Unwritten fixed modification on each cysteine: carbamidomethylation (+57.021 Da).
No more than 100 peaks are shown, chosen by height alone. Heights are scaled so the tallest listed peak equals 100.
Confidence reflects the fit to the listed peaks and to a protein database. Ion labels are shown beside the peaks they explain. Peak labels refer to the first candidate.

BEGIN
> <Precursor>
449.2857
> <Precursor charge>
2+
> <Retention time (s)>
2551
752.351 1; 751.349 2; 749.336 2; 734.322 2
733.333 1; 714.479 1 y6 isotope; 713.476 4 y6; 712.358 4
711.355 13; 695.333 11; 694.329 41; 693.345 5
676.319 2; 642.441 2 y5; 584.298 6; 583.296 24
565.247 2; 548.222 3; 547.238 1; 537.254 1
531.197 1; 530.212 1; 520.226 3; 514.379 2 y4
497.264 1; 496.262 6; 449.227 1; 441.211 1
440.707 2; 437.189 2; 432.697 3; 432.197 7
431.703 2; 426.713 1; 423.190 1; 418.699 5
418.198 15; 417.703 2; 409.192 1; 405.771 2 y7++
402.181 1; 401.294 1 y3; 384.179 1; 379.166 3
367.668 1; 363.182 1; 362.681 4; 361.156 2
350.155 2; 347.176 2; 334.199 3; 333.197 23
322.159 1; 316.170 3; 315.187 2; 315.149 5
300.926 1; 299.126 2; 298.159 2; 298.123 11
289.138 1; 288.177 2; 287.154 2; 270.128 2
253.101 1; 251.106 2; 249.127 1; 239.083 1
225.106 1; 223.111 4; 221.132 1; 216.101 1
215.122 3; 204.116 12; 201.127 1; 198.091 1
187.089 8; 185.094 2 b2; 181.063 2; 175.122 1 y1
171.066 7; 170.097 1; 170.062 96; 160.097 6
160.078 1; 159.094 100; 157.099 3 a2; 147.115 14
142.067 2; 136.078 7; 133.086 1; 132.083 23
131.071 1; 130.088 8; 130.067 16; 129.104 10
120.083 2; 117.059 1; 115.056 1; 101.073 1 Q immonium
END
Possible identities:
- SPAQIILR (highly likely)
Mods: none; Theoretical neutral mass: 896.5444 Da; Mass error: +13.9 ppm; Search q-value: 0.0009; Order not shown by the fragments: none

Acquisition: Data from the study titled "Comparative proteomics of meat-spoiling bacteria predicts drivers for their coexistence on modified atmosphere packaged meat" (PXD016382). Sample details: material: bacterial cells; medium: meat simulation medium; time: exponential growth phase. Enzyme used for proteolysis: trypsin. The fragmentation method was HCD, and the measurements were made on Q Exactive HF-X.